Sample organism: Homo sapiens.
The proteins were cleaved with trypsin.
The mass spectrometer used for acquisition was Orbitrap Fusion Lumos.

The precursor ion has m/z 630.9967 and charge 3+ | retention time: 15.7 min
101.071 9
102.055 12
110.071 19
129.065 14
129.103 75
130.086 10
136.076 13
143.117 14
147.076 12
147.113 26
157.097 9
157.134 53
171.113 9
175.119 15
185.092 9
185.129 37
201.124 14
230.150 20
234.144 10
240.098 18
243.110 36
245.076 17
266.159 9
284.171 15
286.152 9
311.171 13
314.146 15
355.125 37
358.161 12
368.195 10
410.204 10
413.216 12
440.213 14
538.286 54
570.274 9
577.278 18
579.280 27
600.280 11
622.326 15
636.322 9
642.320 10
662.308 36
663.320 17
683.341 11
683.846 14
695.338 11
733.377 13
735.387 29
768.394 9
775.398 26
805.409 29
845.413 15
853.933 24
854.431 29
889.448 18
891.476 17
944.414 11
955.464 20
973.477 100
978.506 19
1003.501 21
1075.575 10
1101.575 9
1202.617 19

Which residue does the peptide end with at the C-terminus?
Lysine, i.e. K.

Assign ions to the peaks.
imm Q (101.071), imm E (102.055), imm H (110.071), y1-H2O (129.103), y1-NH3 (130.086), imm Y (136.076), y1 (147.113), a2 (157.134), b2 (185.129), int(AGN) (243.110), y2-H2O (266.159), y2 (284.171), int(AGNA) (314.146), b5-NH3 (410.204), y3 (413.216), y5 (642.320), y11(2+) (683.341), y11(2+)+i (683.846), y13(2+) (768.394), y15-NH3(2+) (845.413), y15(2+) (853.933), y15(2+)+i (854.431), y16(2+) (889.448), y8-H2O (955.464), y8 (973.477), y9 (1101.575), y10 (1202.617)

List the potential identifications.
LAGNAVYTKPSFTQEHK, probability 0.99

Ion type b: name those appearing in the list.
b2.

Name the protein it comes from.
Leucine-rich repeat-containing protein 37A (LRRC37A, A6NMS7), residues 1226 to 1242 (other genes whose proteins hold it: 2).